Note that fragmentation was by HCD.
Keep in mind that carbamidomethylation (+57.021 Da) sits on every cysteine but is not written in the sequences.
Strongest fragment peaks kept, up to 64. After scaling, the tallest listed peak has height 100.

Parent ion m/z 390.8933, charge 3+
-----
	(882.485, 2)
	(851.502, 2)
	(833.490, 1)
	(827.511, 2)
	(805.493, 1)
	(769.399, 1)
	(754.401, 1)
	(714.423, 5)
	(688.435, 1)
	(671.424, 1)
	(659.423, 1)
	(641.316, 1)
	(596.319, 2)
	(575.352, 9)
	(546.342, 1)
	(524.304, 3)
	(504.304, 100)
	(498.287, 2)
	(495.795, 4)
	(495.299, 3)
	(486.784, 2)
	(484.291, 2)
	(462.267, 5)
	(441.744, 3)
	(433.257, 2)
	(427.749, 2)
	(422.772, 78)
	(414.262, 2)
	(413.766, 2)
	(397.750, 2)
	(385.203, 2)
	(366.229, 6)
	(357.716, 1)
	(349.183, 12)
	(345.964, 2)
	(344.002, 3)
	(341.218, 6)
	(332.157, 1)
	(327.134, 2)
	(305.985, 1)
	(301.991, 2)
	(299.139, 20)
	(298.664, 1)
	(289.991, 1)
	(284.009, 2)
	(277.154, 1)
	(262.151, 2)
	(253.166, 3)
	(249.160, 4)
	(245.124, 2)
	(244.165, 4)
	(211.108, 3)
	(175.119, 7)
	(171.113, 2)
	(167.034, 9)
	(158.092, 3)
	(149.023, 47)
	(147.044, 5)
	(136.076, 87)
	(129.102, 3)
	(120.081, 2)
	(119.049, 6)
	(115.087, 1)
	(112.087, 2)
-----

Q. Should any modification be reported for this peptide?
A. No, nothing to report.

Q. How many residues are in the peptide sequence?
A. Residue count: 8.

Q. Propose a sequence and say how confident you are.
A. YYRILMRR
Confidence: 90%

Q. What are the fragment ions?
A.
immonium R-17 112.087
immonium Y 136.076
y1-17 158.092
y1 175.119
b4(2+) 298.664
a2 299.139
b2 327.134
y6-17(2+) 414.262
y6(2+) 422.772
internal-YRI 433.257
y3 462.267
y7-17(2+) 495.795
y7(2+) 504.304
internal-YRIL 546.342
y4 575.352
b4 596.319
y5 688.435
y6-17 827.511

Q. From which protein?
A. E3 SUMO-protein ligase RanBP2 (RANBP2, P49792), residues 2968 to 2975.